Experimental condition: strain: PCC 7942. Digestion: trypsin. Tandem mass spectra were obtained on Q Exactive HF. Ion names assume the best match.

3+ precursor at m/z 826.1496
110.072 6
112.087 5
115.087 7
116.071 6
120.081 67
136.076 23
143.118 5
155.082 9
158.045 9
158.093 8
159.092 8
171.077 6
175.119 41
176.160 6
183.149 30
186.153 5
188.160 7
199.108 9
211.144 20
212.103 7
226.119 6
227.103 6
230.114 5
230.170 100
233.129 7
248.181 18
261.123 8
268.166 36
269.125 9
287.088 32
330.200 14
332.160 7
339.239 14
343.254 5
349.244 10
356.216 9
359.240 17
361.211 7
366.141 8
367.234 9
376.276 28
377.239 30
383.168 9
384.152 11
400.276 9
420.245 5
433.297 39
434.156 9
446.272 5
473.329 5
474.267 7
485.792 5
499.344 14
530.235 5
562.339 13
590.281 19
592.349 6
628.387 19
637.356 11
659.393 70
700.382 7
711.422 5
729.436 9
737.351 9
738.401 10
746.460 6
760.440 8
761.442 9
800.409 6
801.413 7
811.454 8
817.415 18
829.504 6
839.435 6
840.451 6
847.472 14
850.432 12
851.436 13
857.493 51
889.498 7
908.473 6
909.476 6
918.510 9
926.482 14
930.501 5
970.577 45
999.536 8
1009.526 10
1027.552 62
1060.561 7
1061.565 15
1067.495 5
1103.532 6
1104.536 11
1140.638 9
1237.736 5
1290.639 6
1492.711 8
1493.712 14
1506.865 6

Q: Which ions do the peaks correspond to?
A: y1 = 175.119, y3 = 359.240, y4 = 474.267, y8 = 817.415, y9 = 930.501, y10 = 1027.552, y11 = 1140.638, y15 = 1506.865, b2 = 400.276, b3 = 499.344, b4 = 628.387, b5 = 729.436, b6 = 857.493, b7 = 970.577, b10 = 1237.736, y1-NH3 = 158.093, b5-H2O = 711.422, GTA-H2O internal = 212.103, GTA internal = 230.114, PLG internal = 268.166, PLGV internal = 367.234, imm(R-NH3) = 112.087, intact tag = 230.170

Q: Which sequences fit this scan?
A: {"[+229.1629]-GLVETQLPLGVLPLGTANDLAR": 0.99}
Probably mixed in: [+229.1629]-FPYTTSTPGNNFASTPEGK[+229.1629], charge 3, m/z 825.42; its peaks: y1 = 376.276, y2 = 433.297, y3 = 562.339, b3 = 637.356, y4 = 659.393, b4 = 738.401, y5 = 760.440, y6 = 847.472, y7 = 918.510, b6 = 926.482